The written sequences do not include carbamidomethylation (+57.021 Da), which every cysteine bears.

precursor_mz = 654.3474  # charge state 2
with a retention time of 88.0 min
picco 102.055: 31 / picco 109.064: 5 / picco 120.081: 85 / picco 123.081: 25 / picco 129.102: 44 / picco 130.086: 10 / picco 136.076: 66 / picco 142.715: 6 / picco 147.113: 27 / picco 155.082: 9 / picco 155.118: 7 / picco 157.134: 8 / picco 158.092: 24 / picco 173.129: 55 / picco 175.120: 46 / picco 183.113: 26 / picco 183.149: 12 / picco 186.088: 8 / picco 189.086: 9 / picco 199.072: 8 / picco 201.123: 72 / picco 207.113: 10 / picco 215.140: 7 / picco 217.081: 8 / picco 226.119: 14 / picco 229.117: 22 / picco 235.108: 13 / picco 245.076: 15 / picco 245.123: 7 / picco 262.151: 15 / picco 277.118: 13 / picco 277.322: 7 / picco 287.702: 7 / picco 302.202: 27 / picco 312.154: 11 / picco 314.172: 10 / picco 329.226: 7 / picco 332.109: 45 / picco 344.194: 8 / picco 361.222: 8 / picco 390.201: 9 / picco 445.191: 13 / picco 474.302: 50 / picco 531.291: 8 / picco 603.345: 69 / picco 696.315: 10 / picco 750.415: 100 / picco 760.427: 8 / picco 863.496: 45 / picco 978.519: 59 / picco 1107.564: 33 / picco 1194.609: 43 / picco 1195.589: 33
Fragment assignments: 102.06 imm E, 120.08 imm F, 158.09 y1-NH3, 173.13 a2, 175.12 y1, 183.11 b2-H2O, 189.09 internal SE-CO, 199.07 internal SE-H2O, 201.12 b2, 217.08 internal SE, 229.12 internal DL, 245.08 internal ED, 245.12 y2-NH3, 262.15 y2, 277.12 internal FE, 312.15 b3-H2O, 332.11 internal SED, 344.19 y3-NH3, 361.22 y3, 390.20 internal LFE, 445.19 b4, 474.30 y4, 603.35 y5, 750.42 y6, 863.50 y7, 978.52 y8, 1107.56 y9, 1194.61 y10
Candidate peptides:
#1 LSEDLFEIVSR | 99%
Error: +2.6 ppm
Explained intensity: 71%
Backbone bonds with an ion: 10 of 10
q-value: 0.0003
From protein: Aminopeptidase N (PTTT1_LOCUS22163, A0A8J9S8T6)
Protein positions: 556-566
Species: Phaeodactylum tricornutum
Order not fixed by the main ion series: none

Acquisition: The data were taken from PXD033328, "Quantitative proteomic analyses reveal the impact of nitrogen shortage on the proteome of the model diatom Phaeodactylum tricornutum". Species: Phaeodactylum tricornutum. Conditions of this sample: strain: Pt1 CCMP2561; material: cells; time: 7 days. The proteins underwent trypsin digestion. Fragment spectra were generated by HCD and measured on Q Exactive HF.